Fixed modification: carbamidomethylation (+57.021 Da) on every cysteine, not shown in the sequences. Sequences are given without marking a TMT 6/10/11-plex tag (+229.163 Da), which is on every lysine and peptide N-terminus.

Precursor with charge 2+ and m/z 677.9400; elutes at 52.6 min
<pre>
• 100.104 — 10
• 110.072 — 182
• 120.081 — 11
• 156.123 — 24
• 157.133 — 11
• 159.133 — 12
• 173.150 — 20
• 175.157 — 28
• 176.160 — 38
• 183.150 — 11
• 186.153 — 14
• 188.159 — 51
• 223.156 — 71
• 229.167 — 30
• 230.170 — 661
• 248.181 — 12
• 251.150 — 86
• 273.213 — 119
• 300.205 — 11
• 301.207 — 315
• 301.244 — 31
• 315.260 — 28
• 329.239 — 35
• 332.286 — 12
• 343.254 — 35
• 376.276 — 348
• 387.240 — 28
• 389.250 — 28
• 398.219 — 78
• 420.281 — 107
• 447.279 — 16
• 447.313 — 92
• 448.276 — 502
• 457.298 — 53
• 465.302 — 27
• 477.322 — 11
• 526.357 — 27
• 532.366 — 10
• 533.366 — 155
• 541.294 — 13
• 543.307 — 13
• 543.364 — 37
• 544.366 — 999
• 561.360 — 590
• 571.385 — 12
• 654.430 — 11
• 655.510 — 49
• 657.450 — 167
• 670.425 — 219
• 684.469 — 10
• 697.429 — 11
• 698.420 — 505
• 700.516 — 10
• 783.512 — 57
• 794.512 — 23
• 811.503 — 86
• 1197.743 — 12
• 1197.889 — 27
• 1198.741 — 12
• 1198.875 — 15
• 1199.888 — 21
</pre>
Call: AFLHIPAK (confidence 0.99)
PTMs: only the fixed ones
Formula: C60[13C]8H109N13[15N]2O13
Calculated mass: 1353.8538 Da
Share of listed intensity explained: 87%
Protein's organism: Mus musculus
Measured neutral mass: 1353.865 Da
Peak assignments: 376.28 [y1] | 447.31 [y2] | 544.37 [y3] | 657.45 [y4] | 794.51 [y5] | 301.21 [b1] | 448.28 [b2] | 561.36 [b3] | 698.42 [b4] | 811.50 [b5] | 526.36 [y3-H2O] | 273.21 [a1] | 420.28 [a2] | 533.37 [a3] | 670.43 [a4] | 783.51 [a5] | 223.16 [internal LH-CO] | 251.15 [internal LH] | 398.22 [internal FLH] | 110.07 [imm(H)] | 120.08 [imm(F)] | 230.17 [intact tag]

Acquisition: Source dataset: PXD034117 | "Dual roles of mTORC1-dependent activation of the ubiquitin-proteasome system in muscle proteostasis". organism=Mus musculus. The peptides result from digestion with trypsin. Instrument: Q Exactive HF.